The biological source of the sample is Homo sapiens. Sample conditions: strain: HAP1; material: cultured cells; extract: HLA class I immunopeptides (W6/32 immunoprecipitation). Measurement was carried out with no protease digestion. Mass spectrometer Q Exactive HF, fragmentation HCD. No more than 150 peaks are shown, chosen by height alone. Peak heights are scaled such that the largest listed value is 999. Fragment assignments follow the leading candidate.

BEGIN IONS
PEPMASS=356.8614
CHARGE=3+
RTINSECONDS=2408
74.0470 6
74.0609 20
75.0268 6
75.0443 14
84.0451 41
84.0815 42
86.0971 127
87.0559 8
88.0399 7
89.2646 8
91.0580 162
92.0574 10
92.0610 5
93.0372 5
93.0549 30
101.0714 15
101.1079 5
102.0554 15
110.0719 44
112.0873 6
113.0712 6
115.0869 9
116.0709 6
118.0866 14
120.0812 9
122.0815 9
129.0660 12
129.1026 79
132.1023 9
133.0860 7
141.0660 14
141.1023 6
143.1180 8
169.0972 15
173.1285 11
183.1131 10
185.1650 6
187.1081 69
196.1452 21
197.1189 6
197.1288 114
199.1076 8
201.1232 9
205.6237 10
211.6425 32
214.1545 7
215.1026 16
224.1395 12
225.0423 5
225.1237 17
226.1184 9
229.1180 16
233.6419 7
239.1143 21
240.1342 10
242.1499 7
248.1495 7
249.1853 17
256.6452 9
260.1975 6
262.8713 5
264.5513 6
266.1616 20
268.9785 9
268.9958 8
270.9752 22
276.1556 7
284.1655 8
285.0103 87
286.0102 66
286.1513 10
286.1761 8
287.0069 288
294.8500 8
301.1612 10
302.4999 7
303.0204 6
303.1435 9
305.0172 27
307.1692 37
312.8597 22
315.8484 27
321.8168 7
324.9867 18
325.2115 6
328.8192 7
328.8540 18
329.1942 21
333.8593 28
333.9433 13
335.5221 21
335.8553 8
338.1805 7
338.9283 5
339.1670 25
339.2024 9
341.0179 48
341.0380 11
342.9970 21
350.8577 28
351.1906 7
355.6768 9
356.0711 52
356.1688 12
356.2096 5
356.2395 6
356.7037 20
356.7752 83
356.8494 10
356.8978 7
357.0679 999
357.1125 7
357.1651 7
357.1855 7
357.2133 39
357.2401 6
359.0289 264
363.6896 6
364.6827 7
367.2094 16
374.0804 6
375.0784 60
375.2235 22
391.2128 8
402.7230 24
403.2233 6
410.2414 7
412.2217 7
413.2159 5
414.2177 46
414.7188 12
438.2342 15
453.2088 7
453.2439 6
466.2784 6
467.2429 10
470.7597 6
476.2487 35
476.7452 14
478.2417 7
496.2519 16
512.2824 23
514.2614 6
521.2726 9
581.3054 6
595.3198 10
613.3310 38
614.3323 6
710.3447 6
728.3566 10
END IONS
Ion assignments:
mz,ion
86.0971,imm(L/I)
414.2177,y7^2
110.0719,imm(H)
84.0815,imm(K-NH3)
84.0451,imm(E-H2O)
357.2133,y3-H2O
613.3310,y5
307.1692,y5^2
476.2487,b8^2
350.8577,prec-H2O^3
339.1670,b3-H2O
402.7230,b7-H2O^2
512.2824,y4
375.2235,y3
74.0609,imm(T)
225.1237,b2-NH3
229.1180,y2-H2O
367.2094,THK internal
496.2519,THKE internal
438.2342,b4-H2O
101.0714,a1
102.0554,imm(E)
118.0866,y1
414.7188,y7^2 iso1
224.1395,b2-H2O
467.2429,b8-H2O^2
595.3198,y5-H2O
256.6452,y4^2
453.2088,DVTH internal
242.1499,b2
351.1906,prec-H2O^3 iso1
88.0399,imm(D)
214.1545,a2
338.1805,VTH internal
614.3323,y5 iso1
403.2233,b7-H2O^2 iso1
470.7597,y8^2
466.2784,VTHK internal
101.1079,imm(K)
Peptide: QLDVTHKEV, 99%
Modified residues: none
Chemical formula: C46H77N13O16
Theoretical neutral mass: 1067.5611 Da
Error: +1.2 ppm
Bond coverage: 6 of 8
Measured neutral mass: 1067.562 Da